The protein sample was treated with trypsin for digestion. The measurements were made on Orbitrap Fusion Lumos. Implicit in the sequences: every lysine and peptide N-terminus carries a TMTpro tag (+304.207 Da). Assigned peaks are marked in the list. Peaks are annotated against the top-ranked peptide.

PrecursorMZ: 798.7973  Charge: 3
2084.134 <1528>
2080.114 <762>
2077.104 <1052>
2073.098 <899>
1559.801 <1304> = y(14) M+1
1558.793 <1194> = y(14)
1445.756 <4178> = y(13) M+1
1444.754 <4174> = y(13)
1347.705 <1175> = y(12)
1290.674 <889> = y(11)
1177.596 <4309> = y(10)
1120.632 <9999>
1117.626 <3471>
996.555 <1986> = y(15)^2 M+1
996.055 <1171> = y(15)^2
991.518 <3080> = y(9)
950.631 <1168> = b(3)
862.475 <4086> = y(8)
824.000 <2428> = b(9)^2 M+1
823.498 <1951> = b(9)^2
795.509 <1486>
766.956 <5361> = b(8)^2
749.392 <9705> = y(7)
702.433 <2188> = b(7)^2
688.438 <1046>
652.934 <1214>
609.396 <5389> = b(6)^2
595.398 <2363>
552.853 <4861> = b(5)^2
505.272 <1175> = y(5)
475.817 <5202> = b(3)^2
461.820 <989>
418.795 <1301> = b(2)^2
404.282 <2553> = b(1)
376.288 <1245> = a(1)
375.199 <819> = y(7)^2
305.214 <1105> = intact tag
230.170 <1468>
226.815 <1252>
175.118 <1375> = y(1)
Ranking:
- VKNPGLWELPFGTTAR (0.99)
Formula: C99[13C]14H178N24[15N]4O28; Calculated monoisotopic mass: 2393.3716 Da; Error: -0.7 ppm; Matched intensity: 73%; Bond coverage: 11 of 15; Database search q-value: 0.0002; Neutral mass: 2393.370 Da; Order not fixed by the main ion series: P10-F11, G12-A15